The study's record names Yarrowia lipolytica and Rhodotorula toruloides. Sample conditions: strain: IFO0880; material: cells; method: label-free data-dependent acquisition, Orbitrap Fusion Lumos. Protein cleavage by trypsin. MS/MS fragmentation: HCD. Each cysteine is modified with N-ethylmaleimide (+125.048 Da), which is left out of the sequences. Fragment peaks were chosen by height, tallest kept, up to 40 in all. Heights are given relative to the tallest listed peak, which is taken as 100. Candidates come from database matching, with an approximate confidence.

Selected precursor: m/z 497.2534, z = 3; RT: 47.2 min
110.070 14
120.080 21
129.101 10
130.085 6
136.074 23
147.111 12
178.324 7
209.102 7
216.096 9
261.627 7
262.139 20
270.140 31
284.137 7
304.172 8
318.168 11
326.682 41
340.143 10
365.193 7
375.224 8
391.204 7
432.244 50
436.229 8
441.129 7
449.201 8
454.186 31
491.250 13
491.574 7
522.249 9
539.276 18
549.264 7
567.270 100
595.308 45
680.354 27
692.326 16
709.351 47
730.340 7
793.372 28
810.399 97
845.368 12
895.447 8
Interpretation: MAHNLITNYGLDK [high, 99%]
Calculated monoisotopic mass: 1488.7395 Da | Bonds covered: 10 of 12 | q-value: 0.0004
Assigned peaks: 110.070 imm. H; 129.101 y1-H2O; 130.085 y1-NH3; 136.074 imm. Y; 147.111 y1; 209.102 internal AH; 216.096 internal TN; 262.139 y2; 284.137 b5(2+); 340.143 b3; 365.193 internal HNL; 375.224 y3; 391.204 b7(2+); 432.244 y4; 436.229 internal AHNL; 449.201 internal YGLD; 454.186 b4; 491.250 precursor-H2O(3+); 491.574 precursor-NH3(3+); 539.276 a5; 549.264 b5-H2O; 567.270 b5; 595.308 y5; 680.354 b6; 692.326 y6-NH3; 709.351 y6; 793.372 y7-NH3; 810.399 y7; 895.447 b8